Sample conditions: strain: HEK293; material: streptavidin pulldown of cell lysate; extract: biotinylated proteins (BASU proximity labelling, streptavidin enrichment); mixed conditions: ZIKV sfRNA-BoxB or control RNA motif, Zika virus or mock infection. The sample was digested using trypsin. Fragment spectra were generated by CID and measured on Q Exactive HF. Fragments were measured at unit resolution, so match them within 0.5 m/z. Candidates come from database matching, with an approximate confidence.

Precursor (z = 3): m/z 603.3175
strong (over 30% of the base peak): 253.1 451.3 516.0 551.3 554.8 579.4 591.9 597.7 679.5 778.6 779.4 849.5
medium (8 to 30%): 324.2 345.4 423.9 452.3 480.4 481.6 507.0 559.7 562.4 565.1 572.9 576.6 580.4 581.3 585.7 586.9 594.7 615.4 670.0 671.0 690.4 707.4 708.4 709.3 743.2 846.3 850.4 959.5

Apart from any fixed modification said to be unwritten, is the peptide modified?
Yes. To report: a TMTpro tag on K13.

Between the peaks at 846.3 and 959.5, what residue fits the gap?
Measured gap 113.2 versus residue mass 113.1: a match to leucine or isoleucine (L/I).

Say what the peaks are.
451.3 (y1+ +K[+304.2071]) | 579.4 (y2+ +Q) | 707.4 (y3+ +Q) | 849.5 (y5+ +AA) | 743.2 (y10++) | 565.1 (y12+++ +HA) | 253.1 (b2+ +DH) | 324.2 (b3+ +A) | 846.3 (b7+) | 423.9 (b7++) | 959.5 (b8+ +I) | 480.4 (b8++) | 516.0 (b9++ +A) | 551.3 (b10++ +A) | 615.4 (b11++ +Q) | 679.5 (b12++ +Q) | 690.4 (y3-NH3+) | 778.6 (y11++ or y4+) | 597.7 (precursor-H2O+++) | 452.3 (y1+ isotope) | 580.4 (y2+ isotope) | 708.4 (y3+ isotope) | 850.4 (y5+ isotope)

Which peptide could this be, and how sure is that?
1) DHAEQQHIAAQQK[+304.2071] (99%)

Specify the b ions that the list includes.
b2, b3, b7, b8, b9, b10, b11 and b12.

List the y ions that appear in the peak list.
y1, y2, y3, y5, y10 and y12.

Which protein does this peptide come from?
SOSS complex subunit C (INIP, Q9NRY2), residues 57 to 69.